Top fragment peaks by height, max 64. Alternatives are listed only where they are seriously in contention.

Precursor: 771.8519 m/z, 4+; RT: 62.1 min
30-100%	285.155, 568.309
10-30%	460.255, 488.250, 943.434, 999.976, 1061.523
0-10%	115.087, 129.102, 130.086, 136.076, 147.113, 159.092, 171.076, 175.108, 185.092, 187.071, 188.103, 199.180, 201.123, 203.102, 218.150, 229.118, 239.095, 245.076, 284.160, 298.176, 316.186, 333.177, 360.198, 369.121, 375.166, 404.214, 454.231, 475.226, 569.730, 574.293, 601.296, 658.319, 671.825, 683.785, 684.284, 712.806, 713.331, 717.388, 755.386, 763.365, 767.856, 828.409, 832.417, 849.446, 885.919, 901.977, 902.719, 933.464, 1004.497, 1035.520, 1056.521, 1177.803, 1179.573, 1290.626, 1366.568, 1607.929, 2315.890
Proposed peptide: VEQGWGHEDGAAELADETQGATDAK(gg)ADAK
Certainty: probable, 90%
Modified residues: a diglycine remnant of ubiquitin on K25 | Intensity explained: 18% | Order not fixed by the main ion series: V1-E2, Q3-E13, L14-A15, D16-E17, T18-Q19, A24-K25
Labelled peaks:
* 129.10 = y1-H2O+
* 130.09 = y1-NH3+
* 147.11 = y1+
* 159.09 = imm. W
* 201.12 = a2+
* 218.15 = y2+
* 229.12 = b2+
* 333.18 = y3+
* 404.21 = y4+
* 683.79 = b13++
* 684.28 = b13++ isotope
* 717.39 = y6+
* 767.86 = y14++
* 832.42 = y7+
* 933.46 = y8+
* 1004.50 = y9+
* 1061.52 = y10+
* 1290.63 = y12+
* 1366.57 = b13+

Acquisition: The sample material stems from Phaffia rhodozyma. Experimental condition: strain: CBS 6938; material: cells; time: 12 h culture; extract: K-ε-GG ubiquitin remnant peptide enrichment. Digestion enzyme: trypsin. How were the spectra acquired? On Q Exactive HF-X, using HCD.